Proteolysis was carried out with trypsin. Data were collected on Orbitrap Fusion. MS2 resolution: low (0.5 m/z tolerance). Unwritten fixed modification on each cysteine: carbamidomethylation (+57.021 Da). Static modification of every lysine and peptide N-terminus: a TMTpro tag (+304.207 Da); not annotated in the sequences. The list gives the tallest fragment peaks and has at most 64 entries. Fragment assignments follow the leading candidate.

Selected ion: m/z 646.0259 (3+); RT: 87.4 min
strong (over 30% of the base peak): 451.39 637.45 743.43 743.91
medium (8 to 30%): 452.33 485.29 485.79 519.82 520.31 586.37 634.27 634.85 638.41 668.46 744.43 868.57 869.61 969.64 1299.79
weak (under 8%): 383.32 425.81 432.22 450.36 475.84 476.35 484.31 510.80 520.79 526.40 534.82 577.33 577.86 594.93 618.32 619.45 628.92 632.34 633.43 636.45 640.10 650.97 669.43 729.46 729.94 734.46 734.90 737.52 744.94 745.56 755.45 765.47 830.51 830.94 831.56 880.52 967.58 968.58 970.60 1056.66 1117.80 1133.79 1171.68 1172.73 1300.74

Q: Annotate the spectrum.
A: 383.32 y3++; 451.39 y1; 452.33 y1 13C; 484.31 y5++; 485.29 b6++; 519.82 b7-H2O++; 534.82 y6++; 586.37 b8++; 619.45 y2-H2O; 634.85 y8++; 637.45 y2; 638.41 y2 13C; 668.46 b3; 669.43 b3 13C; 734.46 b10-H2O++; 737.52 b4-H2O; 743.43 b10++; 755.45 b4; 765.47 y3; 868.57 b5; 869.61 b5 13C; 880.52 y4; 967.58 y5; 969.64 b6; 970.60 b6 13C; 1056.66 b7; 1171.68 b8; 1172.73 b8 13C; 1299.79 b9; 1300.74 b9 13C

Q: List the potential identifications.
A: SYLSLTSDQWK
Confidence: 99%
Next best: n/a